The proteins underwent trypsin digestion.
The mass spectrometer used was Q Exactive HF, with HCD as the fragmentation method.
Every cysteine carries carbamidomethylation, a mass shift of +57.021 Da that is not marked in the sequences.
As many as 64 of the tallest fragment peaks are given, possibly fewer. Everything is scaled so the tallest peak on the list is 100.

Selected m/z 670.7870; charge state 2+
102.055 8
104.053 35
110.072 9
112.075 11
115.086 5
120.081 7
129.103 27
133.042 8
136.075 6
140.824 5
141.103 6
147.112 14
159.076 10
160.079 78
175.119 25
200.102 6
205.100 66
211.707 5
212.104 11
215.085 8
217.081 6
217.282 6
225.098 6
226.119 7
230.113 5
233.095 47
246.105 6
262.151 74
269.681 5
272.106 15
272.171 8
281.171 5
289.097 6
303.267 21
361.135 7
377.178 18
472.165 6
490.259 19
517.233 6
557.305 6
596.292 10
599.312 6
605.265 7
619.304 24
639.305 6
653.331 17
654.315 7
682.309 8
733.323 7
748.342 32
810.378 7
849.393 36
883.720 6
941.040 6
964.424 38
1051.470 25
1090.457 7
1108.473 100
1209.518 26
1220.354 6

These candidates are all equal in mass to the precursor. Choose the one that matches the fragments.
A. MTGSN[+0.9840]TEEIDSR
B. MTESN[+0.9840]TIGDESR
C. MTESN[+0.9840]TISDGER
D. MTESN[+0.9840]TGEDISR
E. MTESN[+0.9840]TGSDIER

A, sequence MTGSN[+0.9840]TEEIDSR.

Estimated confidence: 99%
Peak labels: 1108.473 y10; 262.151 y2; 205.100 a2; 233.095 b2; 964.424 y8; 849.393 y7; 104.053 M immonium; 748.342 y6; 1209.518 y11; 175.119 y1; 619.304 y5; 490.259 y4; 377.178 y3; 272.106 b3-H2O; 159.076 TG internal; 102.055 E immonium; 215.085 b2-H2O; 1090.457 y10-H2O; 361.135 TGSN[+0.9840] internal; 605.265 y11++; 217.081 N[+0.9840]T internal